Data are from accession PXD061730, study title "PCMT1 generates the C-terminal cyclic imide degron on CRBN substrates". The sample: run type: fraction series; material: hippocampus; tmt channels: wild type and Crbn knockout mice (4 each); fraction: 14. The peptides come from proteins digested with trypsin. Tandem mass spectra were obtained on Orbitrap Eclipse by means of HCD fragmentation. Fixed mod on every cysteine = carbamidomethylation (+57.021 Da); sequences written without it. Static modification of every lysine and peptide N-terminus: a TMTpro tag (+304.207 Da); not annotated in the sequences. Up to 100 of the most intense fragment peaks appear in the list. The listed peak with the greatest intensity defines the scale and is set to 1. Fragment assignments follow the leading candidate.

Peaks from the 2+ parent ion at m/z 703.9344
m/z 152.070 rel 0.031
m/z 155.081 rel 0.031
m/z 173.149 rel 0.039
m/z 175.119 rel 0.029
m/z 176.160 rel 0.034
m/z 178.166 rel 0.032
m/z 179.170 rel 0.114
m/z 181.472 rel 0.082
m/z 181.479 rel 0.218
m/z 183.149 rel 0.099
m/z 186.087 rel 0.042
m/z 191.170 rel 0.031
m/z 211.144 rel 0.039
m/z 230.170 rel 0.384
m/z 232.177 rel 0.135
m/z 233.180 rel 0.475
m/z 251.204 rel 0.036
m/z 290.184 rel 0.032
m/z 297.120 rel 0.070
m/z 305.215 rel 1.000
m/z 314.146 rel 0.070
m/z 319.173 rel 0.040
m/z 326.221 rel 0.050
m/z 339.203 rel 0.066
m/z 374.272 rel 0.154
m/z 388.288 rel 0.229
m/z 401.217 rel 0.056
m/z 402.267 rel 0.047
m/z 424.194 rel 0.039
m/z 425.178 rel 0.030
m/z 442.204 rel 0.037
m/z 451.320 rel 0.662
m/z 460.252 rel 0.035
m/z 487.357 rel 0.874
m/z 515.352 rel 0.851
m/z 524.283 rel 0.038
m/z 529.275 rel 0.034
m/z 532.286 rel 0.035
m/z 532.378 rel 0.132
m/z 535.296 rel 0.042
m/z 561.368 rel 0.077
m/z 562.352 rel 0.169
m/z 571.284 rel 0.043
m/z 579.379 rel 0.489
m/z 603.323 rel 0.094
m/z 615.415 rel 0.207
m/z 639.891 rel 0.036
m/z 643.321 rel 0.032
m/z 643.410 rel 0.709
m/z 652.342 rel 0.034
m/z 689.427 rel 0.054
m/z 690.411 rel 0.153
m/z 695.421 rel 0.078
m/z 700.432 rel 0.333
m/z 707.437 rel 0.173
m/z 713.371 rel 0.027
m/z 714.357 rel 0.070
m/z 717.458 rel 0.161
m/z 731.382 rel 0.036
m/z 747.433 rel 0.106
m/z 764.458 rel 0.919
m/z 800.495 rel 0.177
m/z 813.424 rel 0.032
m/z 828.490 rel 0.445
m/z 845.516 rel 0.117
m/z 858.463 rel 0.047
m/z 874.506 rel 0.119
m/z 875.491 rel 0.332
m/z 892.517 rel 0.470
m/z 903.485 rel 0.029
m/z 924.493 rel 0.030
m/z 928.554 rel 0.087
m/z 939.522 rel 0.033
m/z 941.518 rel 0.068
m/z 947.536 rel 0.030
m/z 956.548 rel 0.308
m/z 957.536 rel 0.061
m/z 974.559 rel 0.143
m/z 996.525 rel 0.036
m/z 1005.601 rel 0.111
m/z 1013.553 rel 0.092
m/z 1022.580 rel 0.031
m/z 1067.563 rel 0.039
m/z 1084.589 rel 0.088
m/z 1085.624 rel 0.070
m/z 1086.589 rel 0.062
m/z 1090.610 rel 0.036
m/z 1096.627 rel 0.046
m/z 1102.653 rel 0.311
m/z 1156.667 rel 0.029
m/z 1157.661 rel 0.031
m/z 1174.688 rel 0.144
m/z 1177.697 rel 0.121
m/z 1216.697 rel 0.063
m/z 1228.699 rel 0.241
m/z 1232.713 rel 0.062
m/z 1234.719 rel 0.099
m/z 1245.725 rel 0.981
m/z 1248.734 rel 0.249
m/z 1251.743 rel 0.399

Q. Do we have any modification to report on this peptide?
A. Nope.

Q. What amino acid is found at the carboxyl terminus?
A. It is lysine (K).

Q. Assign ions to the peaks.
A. 451.320 (y1), 579.379 (y2), 707.437 (y3), 764.458 (y4), 892.517 (y5), 1005.601 (y6), 402.267 (b1), 515.352 (b2), 643.410 (b3), 700.432 (b4), 828.490 (b5), 956.548 (b6), 561.368 (y2-H2O), 562.352 (y2-NH3), 689.427 (y3-H2O), 690.411 (y3-NH3), 747.433 (y4-NH3), 875.491 (y5-NH3), 939.522 (b6-NH3), 374.272 (a1), 487.357 (a2), 615.415 (a3), 800.495 (a5), 928.554 (a6), 695.421 (prec-NH3^2), 186.087 (int QG), 314.146 (int QGQ), 442.204 (int QGQQ), 305.215 (whole tag)

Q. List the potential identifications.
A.
1) PIQGQQK (99%)

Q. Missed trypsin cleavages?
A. Missed cleavages: none.